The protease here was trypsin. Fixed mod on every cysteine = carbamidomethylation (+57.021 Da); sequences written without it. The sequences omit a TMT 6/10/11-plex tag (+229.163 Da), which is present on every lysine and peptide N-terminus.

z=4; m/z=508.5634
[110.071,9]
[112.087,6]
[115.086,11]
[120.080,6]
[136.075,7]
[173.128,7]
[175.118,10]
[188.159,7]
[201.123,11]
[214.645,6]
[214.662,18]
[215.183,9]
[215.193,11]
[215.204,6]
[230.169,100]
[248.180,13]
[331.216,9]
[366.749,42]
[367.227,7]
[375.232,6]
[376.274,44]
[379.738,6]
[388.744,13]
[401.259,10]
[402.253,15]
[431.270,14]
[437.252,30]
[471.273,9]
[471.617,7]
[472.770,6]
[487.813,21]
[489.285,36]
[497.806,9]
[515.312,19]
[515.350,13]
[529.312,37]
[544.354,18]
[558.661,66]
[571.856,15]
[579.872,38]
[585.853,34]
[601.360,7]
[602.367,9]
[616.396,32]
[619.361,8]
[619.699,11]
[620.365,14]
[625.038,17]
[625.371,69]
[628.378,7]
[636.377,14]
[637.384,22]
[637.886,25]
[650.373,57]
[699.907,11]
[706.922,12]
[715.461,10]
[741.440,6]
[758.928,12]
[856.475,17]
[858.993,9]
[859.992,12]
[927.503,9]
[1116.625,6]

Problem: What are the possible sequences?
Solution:
* TASLRDALLEVTRK, high

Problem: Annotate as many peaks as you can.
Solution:
imm. R-NH3 112.087
SL-CO internal 173.128
SL internal 201.123
tag ion 230.169
b1 331.216
y4++ 366.749
y1 376.274
b5++ 379.738
b2 402.253
y5++ 431.270
b6++ 437.252
b3-H2O 471.273
b7++ 472.770
y6++ 487.813
b3 489.285
y2-NH3 515.350
b8++ 529.312
y7++ 544.354
y8++ 579.872
b9++ 585.853
b4 602.367
y3-NH3 616.396
y9-H2O++ 628.378
y9++ 637.384
y9++ 13C 637.886
b10++ 650.373
b11++ 699.907
y10-NH3++ 706.922
y4-NH3 715.461
b5-NH3 741.440
b6-NH3 856.475
b7-NH3 927.503